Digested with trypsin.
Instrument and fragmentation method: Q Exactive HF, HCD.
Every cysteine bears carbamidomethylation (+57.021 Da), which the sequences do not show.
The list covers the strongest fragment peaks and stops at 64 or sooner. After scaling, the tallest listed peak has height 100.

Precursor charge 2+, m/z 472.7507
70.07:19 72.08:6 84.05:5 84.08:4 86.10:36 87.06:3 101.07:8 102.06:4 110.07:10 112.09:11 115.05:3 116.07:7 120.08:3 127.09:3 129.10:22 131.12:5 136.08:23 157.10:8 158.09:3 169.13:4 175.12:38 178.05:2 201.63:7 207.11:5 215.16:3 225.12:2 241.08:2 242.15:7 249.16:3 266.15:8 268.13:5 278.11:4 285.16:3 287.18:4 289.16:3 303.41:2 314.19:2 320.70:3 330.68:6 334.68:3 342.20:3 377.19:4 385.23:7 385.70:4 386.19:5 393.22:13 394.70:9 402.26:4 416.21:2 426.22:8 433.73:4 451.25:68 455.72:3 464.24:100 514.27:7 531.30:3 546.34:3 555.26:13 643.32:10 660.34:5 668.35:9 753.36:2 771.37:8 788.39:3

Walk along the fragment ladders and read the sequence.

The precursor m/z of 472.7507 at charge 2+ translates to a neutral mass of 943.487 Da.

y ladder, read from the C-terminal end, beginning with water plus a proton (19.018):
y1 175.12: +156.10 = R
y3 402.26: +227.14 = a mass that would fit A + R, or L/I + N, or Q + V
y4 531.30: +129.04 = E
y5 660.34: +129.04 = E
Remaining mass between the last y ion and MH+: 284.15 = a mass that would fit Q + R

b ladder from the N-terminus, baseline proton = 1.007:
b ion 157.10: +156.09 = a mass that would fit R, or G + V
b ion 285.16: +128.06 = Q

From these steps alone: <gap 156.09>QEE<gap 227.14>R.

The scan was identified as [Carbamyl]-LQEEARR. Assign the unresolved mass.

156.09 Da is [Carbamyl]-L, whose residues add up to 156.090.
227.14 Da is AR, whose residues add up to 227.138.
The peptide's calculated mass is 943.484 Da.

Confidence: 90%
Peak labels:
* 464.24 = precursor-NH3++
* 175.12 = y1+
* 86.10 = immonium L/I
* 129.10 = a1+
* 112.09 = immonium R-NH3
* 643.32 = y5-NH3+
* 394.70 = y6++
* 157.10 = b1+
* 266.15 = y4++
* 101.07 = immonium Q
* 771.37 = y6-NH3+
* 514.27 = y4-NH3+
* 385.23 = y3-NH3+
* 330.68 = y5++
* 84.05 = immonium E-H2O
* 660.34 = y5+
* 386.19 = y6-NH3++
* 268.13 = b2-NH3+
* 102.06 = immonium E
* 402.26 = y3+
* 158.09 = y1-NH3+
* 285.16 = b2+
* 531.30 = y4+
* 314.19 = y2-NH3+
* 753.36 = b6-NH3+